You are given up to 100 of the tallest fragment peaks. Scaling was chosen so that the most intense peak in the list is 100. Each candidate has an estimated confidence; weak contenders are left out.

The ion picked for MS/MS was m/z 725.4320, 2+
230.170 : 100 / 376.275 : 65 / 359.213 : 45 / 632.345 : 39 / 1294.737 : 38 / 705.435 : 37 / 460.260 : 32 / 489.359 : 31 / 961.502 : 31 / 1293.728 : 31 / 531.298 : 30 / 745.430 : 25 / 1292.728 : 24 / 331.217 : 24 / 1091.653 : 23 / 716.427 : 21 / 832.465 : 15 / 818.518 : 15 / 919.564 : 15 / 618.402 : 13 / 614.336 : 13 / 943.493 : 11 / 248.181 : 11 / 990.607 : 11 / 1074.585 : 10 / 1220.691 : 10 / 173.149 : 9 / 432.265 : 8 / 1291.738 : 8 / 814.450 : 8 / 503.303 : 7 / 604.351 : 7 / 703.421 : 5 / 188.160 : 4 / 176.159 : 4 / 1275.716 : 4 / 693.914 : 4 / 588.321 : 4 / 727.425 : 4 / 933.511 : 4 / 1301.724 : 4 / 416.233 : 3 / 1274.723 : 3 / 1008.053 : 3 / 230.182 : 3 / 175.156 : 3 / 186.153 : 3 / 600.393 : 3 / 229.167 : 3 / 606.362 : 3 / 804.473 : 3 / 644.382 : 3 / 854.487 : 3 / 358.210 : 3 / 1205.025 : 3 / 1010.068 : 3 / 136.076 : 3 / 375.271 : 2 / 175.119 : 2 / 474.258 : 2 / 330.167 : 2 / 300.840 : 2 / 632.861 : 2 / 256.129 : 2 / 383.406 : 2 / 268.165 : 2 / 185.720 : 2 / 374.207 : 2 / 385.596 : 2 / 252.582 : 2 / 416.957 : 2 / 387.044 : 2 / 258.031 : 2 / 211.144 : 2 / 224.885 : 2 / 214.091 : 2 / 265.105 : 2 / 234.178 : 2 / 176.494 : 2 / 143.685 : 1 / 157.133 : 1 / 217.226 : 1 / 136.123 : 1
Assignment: [+229.1629]-ETATLSEIK[+229.1629] (almost certain, 99%)
Modified residues: a TMT 6/10/11-plex tag on the N-terminus and a TMT 6/10/11-plex tag on K9 | Theoretical neutral mass: 1448.8492 Da | Error: +0.2 ppm | Backbone bonds with an ion: 8 of 8 | Observed mass: 1448.849 Da | Termini: one end was not made by the enzyme | Order not shown by the fragments: none
Peak assignments: cleaved tag = 230.17 | LSE internal = 330.17 | a1 = 331.22 | b1 = 359.21 | y1 = 376.28 | a2 = 432.27 | b2 = 460.26 | y2 = 489.36 | a3 = 503.30 | b3 = 531.30 | y3-H2O = 600.39 | a4 = 604.35 | b4-H2O = 614.34 | y3 = 618.40 | b4 = 632.35 | y4 = 705.44 | precursor-H2O^2 = 716.43 | b5-H2O = 727.43 | b5 = 745.43 | b6-H2O = 814.45 | y5 = 818.52 | b6 = 832.47 | y6 = 919.56 | a7 = 933.51 | b7-H2O = 943.49 | b7 = 961.50 | y7 = 990.61 | b8 = 1074.59 | y8 = 1091.65

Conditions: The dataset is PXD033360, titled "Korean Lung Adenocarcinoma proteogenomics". Derived from Homo sapiens. Conditions of this sample: material: lung tissue; clinical group: never-smoker lung adenocarcinoma without EGFR or ALK alteration; extract: tryptic peptides, high-pH reversed-phase fraction, global proteome; fraction: 8. For digestion, trypsin was used. Instrument: Q Exactive, HCD.